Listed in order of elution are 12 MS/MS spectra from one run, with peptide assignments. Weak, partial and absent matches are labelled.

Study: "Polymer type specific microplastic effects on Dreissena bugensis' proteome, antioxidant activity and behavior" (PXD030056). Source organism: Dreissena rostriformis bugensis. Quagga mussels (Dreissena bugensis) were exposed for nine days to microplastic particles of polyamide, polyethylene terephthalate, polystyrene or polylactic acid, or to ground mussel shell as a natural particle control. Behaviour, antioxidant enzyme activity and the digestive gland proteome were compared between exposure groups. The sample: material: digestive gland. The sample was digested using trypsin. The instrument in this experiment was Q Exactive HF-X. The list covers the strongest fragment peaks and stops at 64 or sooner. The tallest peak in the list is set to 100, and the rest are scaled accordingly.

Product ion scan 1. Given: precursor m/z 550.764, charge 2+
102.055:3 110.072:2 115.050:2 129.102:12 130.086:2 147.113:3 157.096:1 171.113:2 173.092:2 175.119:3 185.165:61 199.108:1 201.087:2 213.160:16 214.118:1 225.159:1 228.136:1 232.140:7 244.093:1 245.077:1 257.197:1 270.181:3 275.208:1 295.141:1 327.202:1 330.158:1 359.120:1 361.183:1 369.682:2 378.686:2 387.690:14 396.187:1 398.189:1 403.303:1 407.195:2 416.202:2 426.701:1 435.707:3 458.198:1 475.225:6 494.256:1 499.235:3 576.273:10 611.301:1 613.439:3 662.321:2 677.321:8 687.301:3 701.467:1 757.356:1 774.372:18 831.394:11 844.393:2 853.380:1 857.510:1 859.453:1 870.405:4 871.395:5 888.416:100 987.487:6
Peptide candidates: not identified

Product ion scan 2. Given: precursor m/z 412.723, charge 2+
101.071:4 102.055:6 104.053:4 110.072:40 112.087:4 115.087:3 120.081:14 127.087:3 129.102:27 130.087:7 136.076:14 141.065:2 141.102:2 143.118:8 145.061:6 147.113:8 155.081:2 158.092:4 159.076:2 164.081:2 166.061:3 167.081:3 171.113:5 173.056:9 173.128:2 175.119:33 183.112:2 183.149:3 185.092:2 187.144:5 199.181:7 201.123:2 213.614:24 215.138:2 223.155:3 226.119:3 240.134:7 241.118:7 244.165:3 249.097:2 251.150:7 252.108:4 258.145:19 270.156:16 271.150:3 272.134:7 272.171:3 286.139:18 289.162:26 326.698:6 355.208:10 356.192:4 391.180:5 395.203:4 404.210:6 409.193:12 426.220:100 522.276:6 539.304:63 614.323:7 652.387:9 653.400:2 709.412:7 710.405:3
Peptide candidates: {"DGILHNR": 0.55, "DGIHLNR": 0.10}
Assigned peaks, assuming the first: {"110.072": "imm. H", "112.087": "imm. R-17", "143.118": "int. GI-28", "145.061": "a2", "158.092": "y1-17", "171.113": "int. GI", "173.056": "b2", "175.119": "y1", "223.155": "int. LH-28", "251.150": "int. LH", "252.108": "int. HN", "258.145": "a3", "270.156": "y4(2+)", "271.150": "y2-18", "272.134": "y2-17", "286.139": "b3", "289.162": "y2", "326.698": "y5(2+)", "355.208": "y6(2+)", "404.210": "parent-17(2+)", "409.193": "y3-17", "426.220": "y3", "522.276": "y4-17", "539.304": "y4", "652.387": "y5", "709.412": "y6"}

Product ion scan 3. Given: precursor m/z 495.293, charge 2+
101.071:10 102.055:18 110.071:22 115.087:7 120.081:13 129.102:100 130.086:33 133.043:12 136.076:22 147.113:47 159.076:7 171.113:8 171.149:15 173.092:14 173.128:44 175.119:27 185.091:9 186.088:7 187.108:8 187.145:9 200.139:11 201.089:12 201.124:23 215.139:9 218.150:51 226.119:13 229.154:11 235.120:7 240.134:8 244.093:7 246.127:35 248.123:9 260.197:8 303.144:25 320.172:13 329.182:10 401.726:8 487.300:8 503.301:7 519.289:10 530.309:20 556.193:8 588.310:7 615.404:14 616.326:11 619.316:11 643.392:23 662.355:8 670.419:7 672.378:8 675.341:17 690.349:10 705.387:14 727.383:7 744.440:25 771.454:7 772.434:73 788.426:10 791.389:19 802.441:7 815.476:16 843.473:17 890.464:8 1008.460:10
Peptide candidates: {"YRPLIEAK": 0.85}
Assigned peaks: {"102.055": "imm. E", "129.102": "y1-18", "130.086": "y1-17", "136.076": "imm. Y", "147.113": "y1", "200.139": "y2-18", "201.124": "y2-17", "218.150": "y2", "303.144": "b2-17", "320.172": "b2", "329.182": "y3-18", "530.309": "b4", "643.392": "b5", "670.419": "y6", "744.440": "a6", "772.434": "b6", "815.476": "a7", "843.473": "b7"}

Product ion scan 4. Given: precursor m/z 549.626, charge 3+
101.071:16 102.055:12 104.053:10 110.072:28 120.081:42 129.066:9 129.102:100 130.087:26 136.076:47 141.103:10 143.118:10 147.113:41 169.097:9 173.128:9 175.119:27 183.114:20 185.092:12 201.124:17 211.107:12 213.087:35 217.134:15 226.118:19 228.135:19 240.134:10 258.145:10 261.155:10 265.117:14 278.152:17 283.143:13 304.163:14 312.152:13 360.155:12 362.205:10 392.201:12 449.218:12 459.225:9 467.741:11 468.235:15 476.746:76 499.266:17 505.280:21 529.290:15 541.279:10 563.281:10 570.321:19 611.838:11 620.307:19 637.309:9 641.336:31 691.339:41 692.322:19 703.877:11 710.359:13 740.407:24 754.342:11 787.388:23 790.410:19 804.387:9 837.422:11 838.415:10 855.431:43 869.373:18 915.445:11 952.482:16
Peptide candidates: no peptide assigned

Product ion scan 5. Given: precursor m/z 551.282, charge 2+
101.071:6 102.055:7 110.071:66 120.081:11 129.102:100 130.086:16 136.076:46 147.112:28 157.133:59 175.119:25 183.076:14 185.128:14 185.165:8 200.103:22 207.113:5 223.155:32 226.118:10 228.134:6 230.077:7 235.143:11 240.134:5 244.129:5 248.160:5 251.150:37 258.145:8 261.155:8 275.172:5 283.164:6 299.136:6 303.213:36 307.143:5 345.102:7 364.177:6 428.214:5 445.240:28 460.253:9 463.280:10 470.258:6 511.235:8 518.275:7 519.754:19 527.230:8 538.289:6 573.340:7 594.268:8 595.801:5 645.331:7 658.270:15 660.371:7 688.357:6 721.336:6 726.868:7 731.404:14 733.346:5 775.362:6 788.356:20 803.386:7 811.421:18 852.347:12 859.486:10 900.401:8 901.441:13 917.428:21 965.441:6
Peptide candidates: {"AINDDINAQK": 0.98}
Assigned peaks: {"101.071": "imm. Q", "129.102": "y1-18", "130.086": "y1-17", "147.112": "y1", "157.133": "a2", "185.128": "b2", "258.145": "y2-17", "275.172": "y2", "460.253": "y4", "573.340": "y5", "688.357": "y6", "803.386": "y7", "900.401": "y8-17", "917.428": "y8"}
Probably co-isolated: HLM[Oxidation]EMPSNK, 2+, precursor 551.76. Ions: b2 251.150, y2 261.155, y4 445.240, b4 527.230, b5 658.270, y8 965.441

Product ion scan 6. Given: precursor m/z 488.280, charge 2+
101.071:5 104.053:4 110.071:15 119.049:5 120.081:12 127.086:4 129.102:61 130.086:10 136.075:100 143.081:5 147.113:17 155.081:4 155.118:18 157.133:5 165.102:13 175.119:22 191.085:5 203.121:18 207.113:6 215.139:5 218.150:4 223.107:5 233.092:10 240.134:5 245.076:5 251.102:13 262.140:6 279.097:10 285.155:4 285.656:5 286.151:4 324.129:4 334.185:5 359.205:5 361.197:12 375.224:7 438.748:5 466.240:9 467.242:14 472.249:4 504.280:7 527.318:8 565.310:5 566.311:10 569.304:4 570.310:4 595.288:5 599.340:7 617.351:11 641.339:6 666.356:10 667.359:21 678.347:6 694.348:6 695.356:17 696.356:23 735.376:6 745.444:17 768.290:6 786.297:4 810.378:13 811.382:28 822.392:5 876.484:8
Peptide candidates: {"VMKEILDK": 0.95}
Assigned peaks: {"104.053": "imm. M", "129.102": "y1-18", "130.086": "y1-17", "147.113": "y1", "203.121": "a2", "262.140": "y2", "375.224": "y3", "438.748": "y7(2+)", "599.340": "y5-18", "617.351": "y5", "745.444": "y6", "876.484": "y7"}

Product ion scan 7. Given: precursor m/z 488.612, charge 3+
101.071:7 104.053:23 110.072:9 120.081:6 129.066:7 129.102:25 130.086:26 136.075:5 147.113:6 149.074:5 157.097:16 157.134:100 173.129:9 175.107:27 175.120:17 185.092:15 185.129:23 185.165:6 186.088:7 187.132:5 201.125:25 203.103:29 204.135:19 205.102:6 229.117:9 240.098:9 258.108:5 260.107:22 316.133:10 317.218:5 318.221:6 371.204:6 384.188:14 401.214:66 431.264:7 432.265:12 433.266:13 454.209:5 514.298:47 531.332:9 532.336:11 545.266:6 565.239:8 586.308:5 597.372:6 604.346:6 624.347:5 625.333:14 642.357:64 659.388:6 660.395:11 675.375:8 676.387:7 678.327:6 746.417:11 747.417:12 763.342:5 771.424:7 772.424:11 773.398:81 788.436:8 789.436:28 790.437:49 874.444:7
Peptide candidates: {"LKANPDEVLLHSK": 0.40, "IIREEYASGLKGK": 0.10}
Assigned peaks, assuming the first: {"110.072": "imm. H", "129.102": "y1-18", "130.086": "y1-17", "147.113": "y1", "371.204": "y3", "597.372": "y5"}

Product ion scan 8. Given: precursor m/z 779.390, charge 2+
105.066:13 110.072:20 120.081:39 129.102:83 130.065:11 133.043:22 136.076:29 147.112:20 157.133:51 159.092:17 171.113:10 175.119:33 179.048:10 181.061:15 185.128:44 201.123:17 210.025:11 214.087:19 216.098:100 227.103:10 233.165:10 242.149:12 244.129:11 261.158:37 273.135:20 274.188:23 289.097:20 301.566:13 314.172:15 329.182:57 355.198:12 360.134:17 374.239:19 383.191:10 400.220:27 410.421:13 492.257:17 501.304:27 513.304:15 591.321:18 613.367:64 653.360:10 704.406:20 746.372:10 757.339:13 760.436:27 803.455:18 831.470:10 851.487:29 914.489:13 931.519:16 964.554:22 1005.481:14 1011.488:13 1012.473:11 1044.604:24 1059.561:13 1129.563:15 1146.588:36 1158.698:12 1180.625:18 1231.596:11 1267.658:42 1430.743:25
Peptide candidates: unassigned

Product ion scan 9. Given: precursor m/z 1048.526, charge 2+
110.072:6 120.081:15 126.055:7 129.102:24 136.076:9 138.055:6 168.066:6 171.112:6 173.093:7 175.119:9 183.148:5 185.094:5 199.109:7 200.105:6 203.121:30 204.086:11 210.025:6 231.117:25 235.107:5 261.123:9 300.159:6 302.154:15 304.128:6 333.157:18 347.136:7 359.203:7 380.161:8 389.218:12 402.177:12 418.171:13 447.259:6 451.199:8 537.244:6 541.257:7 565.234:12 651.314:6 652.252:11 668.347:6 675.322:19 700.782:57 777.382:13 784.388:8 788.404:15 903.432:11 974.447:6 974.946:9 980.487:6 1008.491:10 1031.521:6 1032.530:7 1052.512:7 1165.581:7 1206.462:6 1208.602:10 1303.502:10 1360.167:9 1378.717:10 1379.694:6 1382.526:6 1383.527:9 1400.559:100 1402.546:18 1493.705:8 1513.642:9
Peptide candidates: no reliable match

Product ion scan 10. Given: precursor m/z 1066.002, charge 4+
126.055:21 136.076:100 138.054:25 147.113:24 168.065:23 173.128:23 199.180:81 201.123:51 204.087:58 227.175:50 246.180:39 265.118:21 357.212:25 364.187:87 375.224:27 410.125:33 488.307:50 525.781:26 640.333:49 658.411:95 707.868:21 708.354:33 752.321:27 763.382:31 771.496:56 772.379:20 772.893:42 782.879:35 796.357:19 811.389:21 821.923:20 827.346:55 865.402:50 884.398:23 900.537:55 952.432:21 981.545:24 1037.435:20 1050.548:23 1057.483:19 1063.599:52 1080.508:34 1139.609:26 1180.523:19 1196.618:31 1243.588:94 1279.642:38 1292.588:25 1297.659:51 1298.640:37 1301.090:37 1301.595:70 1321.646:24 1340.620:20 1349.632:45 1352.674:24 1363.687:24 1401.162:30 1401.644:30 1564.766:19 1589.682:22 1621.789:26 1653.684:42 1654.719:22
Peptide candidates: no peptide assigned

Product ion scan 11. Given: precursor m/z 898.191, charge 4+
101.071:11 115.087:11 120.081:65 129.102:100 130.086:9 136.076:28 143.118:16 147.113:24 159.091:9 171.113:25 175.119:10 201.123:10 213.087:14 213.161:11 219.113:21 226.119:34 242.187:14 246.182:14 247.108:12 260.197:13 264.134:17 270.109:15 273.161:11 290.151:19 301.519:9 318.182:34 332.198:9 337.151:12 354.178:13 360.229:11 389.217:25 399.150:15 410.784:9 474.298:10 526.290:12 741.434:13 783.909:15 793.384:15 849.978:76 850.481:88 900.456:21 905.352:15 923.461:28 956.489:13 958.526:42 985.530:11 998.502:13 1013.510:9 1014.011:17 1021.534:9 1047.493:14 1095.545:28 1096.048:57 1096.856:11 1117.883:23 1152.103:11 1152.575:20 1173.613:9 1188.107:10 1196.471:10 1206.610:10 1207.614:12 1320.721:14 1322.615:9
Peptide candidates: no confident match

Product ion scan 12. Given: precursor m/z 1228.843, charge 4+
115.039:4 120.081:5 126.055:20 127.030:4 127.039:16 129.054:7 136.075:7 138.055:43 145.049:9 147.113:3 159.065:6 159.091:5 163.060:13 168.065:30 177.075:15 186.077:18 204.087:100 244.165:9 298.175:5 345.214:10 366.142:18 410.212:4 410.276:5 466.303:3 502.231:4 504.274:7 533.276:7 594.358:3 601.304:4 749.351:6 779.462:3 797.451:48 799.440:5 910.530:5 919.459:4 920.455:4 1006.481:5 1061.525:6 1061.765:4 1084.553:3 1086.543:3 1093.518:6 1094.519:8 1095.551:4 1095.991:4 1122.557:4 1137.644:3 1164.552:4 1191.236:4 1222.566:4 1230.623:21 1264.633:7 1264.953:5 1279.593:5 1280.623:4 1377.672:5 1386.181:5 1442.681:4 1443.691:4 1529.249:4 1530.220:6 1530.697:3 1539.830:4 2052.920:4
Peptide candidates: not identified